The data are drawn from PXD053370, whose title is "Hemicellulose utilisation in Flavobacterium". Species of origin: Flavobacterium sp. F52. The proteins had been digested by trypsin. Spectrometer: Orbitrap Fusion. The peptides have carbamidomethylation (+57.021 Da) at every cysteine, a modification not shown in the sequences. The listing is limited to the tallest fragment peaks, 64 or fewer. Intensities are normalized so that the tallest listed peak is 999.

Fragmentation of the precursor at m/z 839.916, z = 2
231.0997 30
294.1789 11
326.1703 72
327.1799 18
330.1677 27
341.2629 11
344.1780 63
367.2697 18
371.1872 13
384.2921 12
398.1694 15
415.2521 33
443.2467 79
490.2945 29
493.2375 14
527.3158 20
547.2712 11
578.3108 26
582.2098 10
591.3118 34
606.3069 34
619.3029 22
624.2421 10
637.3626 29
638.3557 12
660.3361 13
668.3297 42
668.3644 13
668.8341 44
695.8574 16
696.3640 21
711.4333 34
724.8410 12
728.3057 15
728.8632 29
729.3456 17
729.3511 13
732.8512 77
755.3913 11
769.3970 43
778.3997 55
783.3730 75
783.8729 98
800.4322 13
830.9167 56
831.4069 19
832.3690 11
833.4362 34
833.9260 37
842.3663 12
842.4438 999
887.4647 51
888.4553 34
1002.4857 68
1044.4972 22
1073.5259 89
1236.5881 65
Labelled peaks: 490.2945 y4, 637.3626 y5 +F, 800.4322 y6 +Y, 887.4647 y7 +S, 1002.4857 y8 +D, 1073.5259 y9 +A, 1236.5881 y10 +Y, 668.3297 y11(2+) +V, 732.8512 y12(2+) +E, 783.3730 y13(2+) +T, 344.1780 b3 +ITE, 443.2467 b4 +V, 606.3069 b5 +Y, 493.2375 y8-NH3(2+), 326.1703 b3-H2O, 415.2521 a4, 830.9167 parent-H2O(2+), 831.4069 parent-NH3(2+), 398.1694 SYF internal, 668.8341 y11(2+) isotope, 783.8729 y13(2+) isotope
Top hit: ITEVYADSYFNTKK (almost certain, 99%)
PTMs: none | Formula: C77H115N17O25 | Intensity explained: 38% | Observed mass: 1677.817 Da